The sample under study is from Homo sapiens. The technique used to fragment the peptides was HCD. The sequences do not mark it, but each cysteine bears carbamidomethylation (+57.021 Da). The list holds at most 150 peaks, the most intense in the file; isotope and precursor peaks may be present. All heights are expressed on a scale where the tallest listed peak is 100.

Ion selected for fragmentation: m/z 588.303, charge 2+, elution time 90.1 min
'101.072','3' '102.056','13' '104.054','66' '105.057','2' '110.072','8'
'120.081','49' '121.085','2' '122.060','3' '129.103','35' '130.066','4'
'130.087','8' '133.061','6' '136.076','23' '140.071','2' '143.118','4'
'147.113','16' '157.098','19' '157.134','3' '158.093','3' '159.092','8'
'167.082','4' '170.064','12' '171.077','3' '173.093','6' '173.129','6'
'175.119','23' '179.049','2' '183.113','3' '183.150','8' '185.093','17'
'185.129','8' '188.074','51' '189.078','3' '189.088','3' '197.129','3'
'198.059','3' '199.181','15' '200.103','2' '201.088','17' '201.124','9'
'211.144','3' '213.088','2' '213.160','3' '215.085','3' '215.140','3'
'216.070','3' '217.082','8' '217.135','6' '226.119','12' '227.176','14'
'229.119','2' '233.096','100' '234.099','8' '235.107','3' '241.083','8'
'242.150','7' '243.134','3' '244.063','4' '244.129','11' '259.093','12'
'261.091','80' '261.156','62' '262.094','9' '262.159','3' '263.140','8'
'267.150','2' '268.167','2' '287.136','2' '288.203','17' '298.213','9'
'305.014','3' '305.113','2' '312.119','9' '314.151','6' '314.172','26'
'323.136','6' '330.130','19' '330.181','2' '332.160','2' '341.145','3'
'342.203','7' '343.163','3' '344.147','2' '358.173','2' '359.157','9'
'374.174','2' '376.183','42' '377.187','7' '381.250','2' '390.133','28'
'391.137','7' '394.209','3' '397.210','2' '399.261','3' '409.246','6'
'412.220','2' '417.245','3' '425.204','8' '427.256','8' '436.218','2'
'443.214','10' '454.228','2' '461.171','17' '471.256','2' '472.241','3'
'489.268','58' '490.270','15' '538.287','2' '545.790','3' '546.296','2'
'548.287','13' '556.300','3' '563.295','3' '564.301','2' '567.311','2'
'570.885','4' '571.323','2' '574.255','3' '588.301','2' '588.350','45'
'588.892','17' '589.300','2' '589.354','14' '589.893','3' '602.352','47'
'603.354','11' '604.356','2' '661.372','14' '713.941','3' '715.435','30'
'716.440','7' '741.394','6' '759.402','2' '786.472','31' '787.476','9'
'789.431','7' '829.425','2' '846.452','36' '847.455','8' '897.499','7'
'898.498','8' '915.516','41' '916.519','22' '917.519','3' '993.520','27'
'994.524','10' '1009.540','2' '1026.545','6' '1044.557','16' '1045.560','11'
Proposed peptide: MEEALILDNK (very strong)
Modifications: none
Calculated monoisotopic mass: 1174.5904 Da
Intensity explained: 61%
Ions assigned: 147.11 -> y1; 261.16 -> y2; 376.18 -> y3; 489.27 -> y4; 602.35 -> y5; 715.44 -> y6; 786.47 -> y7; 915.52 -> y8; 1044.56 -> y9; 261.09 -> b2; 390.13 -> b3; 461.17 -> b4; 574.26 -> b5; 129.10 -> y1-H2O; 130.09 -> y1-NH3; 244.13 -> y2-NH3; 358.17 -> y3-H2O; 359.16 -> y3-NH3; 471.26 -> y4-H2O; 472.24 -> y4-NH3; 897.50 -> y8-H2O; 1026.55 -> y9-H2O; 233.10 -> a2; 588.30 -> precursor 2+; 157.13 -> internal AL-CO; 173.09 -> internal EA-CO; 185.13 -> internal AL; 199.18 -> internal LI-CO; 201.09 -> internal EA; 201.12 -> internal LD-CO; 227.18 -> internal LI; 229.12 -> internal LD; 241.08 -> internal EE-H2O; 259.09 -> internal EE; 298.21 -> internal ALI; 312.12 -> internal EEA-H2O; 314.17 -> internal EAL; 330.13 -> internal EEA; 342.20 -> internal ILD; 343.16 -> internal LDN; 427.26 -> internal EALI; 443.21 -> internal EEAL; 102.06 -> imm E; 104.05 -> imm M; 105.06 -> imm M M+1; 234.10 -> a2 M+1; 262.09 -> b2 M+1; 262.16 -> y2 M+1; 377.19 -> y3 M+1; 391.14 -> b3 M+1; 490.27 -> y4 M+1; 603.35 -> y5 M+1; 604.36 -> y5 M+2; 716.44 -> y6 M+1; 787.48 -> y7 M+1; 916.52 -> y8 M+1; 917.52 -> y8 M+2; 1045.56 -> y9 M+1